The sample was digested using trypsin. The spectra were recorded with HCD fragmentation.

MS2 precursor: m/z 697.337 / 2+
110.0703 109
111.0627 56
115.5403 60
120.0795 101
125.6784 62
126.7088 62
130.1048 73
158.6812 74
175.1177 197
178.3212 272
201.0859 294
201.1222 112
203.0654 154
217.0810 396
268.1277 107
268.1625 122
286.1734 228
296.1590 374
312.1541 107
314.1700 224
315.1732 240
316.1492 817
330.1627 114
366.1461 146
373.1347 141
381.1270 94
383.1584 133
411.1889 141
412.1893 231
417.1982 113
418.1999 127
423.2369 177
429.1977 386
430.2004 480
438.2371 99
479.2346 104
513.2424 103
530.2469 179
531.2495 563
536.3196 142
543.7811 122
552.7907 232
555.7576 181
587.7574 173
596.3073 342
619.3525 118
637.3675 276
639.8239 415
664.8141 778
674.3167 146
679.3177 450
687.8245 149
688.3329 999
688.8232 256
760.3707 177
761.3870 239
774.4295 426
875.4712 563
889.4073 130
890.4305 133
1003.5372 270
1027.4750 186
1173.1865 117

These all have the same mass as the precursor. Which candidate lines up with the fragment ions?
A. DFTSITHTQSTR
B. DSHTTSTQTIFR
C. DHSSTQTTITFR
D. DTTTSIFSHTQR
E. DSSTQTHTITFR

E = DSSTQTHTITFR.

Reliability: 0.99
Fragment assignments:
175.1177 → y1
423.2369 → y3
536.3196 → y4
637.3675 → y5
774.4295 → y6
875.4712 → y7
438.2371 → y7^2
1003.5372 → y8
552.7907 → y9^2
596.3073 → y10^2
639.8239 → y11^2
203.0654 → b2
619.3525 → y5-H2O
543.7811 → y9-H2O^2
373.1347 → b4-H2O
688.3329 → prec-H2O^2
688.8232 → prec-NH3^2
110.0703 → immonium H
120.0795 → immonium F